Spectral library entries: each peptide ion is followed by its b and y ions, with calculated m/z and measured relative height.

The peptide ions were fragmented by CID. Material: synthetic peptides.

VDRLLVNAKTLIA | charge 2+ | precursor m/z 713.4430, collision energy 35
215.103 : 1 <b2>
371.204 : 7 <b3>
415.261 : 1 <y8++>
417.271 : 5 <y4>
471.803 : 2 <y9++>
484.288 : 6 <b4>
505.311 : 10 <b9++>
528.345 : 11 <y10++>
545.366 : 5 <y5>
555.835 : 30 <b10++>
597.372 : 36 <b5>
606.395 : 29 <y11++>
612.377 : 63 <b11++>
616.403 : 6 <y6>
663.909 : 4 <y12++>
668.919 : 100 <b12++>
696.440 : 71 <b6>
730.446 : 3 <y7>
810.483 : 22 <b7>
829.514 : 4 <y8>
881.520 : 69 <b8>
942.598 : 1 <y9>
1009.615 : 36 <b9>
1055.682 : 1 <y10>
1110.663 : 5 <b10>
1223.747 : 3 <b11>

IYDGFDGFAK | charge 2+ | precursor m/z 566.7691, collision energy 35
277.155 : 23 <b2>
392.182 : 9 <b3>
422.240 : 4 <y4>
449.203 : 2 <b4>
510.227 : 5 <y9++>
537.267 : 6 <y5>
596.271 : 2 <b5>
684.335 : 4 <y6>
711.298 : 2 <b6>
741.357 : 18 <y7>
856.384 : 100 <y8>
986.425 : 2 <b9>
1019.447 : 10 <y9>

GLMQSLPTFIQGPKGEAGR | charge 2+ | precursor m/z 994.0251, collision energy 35
303.178 : 3 <y3>
489.242 : 7 <y5>
506.780 : 2 <y10++>
517.244 : 3 <b5>
580.315 : 1 <y11++>
617.337 : 2 <y6>
630.328 : 5 <b6>
630.838 : 4 <y12++>
679.365 : 20 <y13++>
714.389 : 10 <y7>
727.381 : 1 <b7>
735.907 : 5 <y14++>
771.411 : 24 <y8>
778.419 : 1 <b15++>
779.423 : 7 <y15++>
828.428 : 2 <b8>
842.940 : 2 <b16++>
843.452 : 6 <y16++>
878.459 : 1 <b17++>
899.469 : 21 <y9>
906.969 : 3 <b18++>
908.972 : 19 <y17++>
975.497 : 4 <b9>
1012.553 : 14 <y10>
1088.581 : 2 <b10>
1159.622 : 6 <y11>
1216.639 : 2 <b11>
1260.670 : 6 <y12>
1273.661 : 2 <b12>
1357.722 : 100 <y13>
1470.806 : 5 <y14>
1498.809 : 2 <b14>
1557.838 : 7 <y15>
1684.873 : 3 <b16>
1685.897 : 4 <y16>
1812.931 : 1 <b18>